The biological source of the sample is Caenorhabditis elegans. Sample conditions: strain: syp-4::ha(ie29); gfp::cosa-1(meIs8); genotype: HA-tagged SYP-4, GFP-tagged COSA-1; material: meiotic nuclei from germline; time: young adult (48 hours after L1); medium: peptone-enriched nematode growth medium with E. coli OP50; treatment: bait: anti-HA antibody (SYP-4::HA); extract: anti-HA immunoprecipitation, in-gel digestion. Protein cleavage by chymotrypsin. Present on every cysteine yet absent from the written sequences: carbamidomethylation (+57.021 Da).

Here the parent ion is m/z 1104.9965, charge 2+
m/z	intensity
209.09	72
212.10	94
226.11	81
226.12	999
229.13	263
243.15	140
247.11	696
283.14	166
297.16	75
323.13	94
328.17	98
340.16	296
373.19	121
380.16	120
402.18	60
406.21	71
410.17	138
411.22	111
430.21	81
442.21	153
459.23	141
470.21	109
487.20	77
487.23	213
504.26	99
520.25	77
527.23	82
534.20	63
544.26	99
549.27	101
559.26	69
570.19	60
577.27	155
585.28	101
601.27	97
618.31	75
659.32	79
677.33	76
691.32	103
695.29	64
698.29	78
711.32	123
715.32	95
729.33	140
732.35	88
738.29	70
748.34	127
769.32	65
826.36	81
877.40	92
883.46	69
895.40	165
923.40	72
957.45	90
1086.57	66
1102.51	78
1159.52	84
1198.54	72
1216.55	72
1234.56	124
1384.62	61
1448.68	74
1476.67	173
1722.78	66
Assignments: 212.10: b3 | 247.11: y2 | 283.14: int(GPQ) | 323.13: b4-NH3 | 340.16: b4 | 373.19: int(PQF) | 406.21: int(NKY) | 410.17: y3 | 430.21: int(GPQF) | 459.23: a5 | 470.21: b5-NH3 | 487.23: b5 | 520.25: int(NNKY) | 527.23: b6-NH3 | 544.26: b6 | 601.27: b7 | 711.32: b8-H2O | 729.33: b8 | 769.32: b9-NH3 | 826.36: b10-NH3 | 923.40: b11-NH3 | 1722.78: y17
Plausible peptides:
#1 GGPQFGGQGGPQFGNGNNKYPM (prob. 90%)
Modified residues: none
Elemental formula: C96H137N29O30S
Calculated mass: 2207.9807 Da
Precursor mass error: -1.0 ppm
Bonds covered: 8 of 21
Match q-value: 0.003
From protein: K Homology domain-containing protein (nova-1, A0A4V0ILI5)
Species: Caenorhabditis elegans
Observed mass: 2207.978 Da
Peptide ends: one end was not made by the enzyme
Residues whose order the peaks leave open: G1-P3, G9-K19, P21-M22